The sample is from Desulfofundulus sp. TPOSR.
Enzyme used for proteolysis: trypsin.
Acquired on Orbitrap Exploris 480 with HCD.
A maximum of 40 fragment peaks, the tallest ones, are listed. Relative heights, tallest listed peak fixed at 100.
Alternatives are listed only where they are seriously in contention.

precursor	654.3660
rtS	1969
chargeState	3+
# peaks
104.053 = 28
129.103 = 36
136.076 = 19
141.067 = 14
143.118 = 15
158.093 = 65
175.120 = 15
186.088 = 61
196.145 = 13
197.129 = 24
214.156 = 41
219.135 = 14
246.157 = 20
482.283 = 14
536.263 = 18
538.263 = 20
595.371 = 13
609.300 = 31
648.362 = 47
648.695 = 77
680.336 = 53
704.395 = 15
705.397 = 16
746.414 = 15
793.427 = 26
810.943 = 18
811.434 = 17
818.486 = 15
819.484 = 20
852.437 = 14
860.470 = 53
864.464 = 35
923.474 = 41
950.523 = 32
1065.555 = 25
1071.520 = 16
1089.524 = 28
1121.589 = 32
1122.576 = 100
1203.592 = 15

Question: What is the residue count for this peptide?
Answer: 17 residues.

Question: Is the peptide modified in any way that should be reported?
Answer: No, there is none to report.

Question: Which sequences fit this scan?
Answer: QIVEELKEKALAAYEAR
Estimated confidence: confident
Other possibilities: n/a

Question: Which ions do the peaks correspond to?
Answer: imm Y (136.08), y1-NH3 (158.09), y1 (175.12), a2 (214.16), y2 (246.16), y4 (538.26), y5 (609.30), prec-H2O^3 (648.36), prec-NH3^3 (648.70), y6 (680.34), y13^2 (746.41), y7 (793.43), y14^2 (810.94), y15^2 (860.47), y8 (864.46), y10 (1121.59)

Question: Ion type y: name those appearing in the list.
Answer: y1, y2, y4, y5, y6, y7, y8, y10, y13, y14 and y15.

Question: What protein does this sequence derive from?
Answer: Protein translocase subunit SecA (secA, A0A1M6BYY3, Desulfofundulus thermosubterraneus), residues 727 to 743.